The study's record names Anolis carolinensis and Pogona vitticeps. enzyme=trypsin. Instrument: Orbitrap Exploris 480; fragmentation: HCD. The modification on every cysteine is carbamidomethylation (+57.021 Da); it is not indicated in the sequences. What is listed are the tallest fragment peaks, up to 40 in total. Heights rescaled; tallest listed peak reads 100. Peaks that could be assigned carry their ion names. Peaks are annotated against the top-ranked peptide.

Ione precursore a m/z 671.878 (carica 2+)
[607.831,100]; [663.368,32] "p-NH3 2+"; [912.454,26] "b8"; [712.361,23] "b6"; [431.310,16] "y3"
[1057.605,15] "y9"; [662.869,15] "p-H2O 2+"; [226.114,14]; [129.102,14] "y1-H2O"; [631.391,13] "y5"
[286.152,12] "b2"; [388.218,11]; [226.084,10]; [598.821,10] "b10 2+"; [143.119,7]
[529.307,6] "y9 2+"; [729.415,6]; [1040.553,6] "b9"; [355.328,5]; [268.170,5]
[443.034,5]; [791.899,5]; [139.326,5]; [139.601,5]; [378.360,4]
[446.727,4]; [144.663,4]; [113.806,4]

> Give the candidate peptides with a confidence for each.
[Acetyl]-SRPLTDAEKRK
Confidence in the match: secure
Not ruled out: none

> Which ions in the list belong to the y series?
y3, y5 and y9.

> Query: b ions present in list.
b2, b6, b8, b9 and b10.